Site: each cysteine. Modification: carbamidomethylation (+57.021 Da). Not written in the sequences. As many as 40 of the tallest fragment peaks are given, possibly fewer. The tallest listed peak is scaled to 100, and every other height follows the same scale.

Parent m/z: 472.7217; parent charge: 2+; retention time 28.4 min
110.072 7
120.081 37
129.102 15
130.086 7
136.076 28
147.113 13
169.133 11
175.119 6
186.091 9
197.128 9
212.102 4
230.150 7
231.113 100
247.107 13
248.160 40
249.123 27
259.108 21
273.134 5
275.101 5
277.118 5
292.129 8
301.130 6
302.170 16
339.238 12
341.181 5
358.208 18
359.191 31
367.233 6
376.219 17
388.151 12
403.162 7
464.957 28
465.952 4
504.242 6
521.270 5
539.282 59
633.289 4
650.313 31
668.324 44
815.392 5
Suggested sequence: EFEYQTK (confidence 0.99)
Modifications: none; Molecular formula: C43H61N9O15; Monoisotopic mass: 943.4287 Da; Precursor error: +0.1 ppm; Bond coverage: 6 of 6; Protein's organism: Homo sapiens; Neutral mass: 943.429 Da; Order taken from the database: none
Marked peaks: 147.11: y1; 248.16: y2; 376.22: y3; 539.28: y4; 668.32: y5; 815.39: y6; 277.12: b2; 129.10: y1-H2O; 130.09: y1-NH3; 230.15: y2-H2O; 358.21: y3-H2O; 359.19: y3-NH3; 521.27: y4-H2O; 650.31: y5-H2O; 259.11: b2-H2O; 388.15: b3-H2O; 249.12: a2; 292.13: int(YQ); 120.08: imm. F; 136.08: imm. Y

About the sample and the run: The material is from Homo sapiens. How were the ions fragmented? By HCD.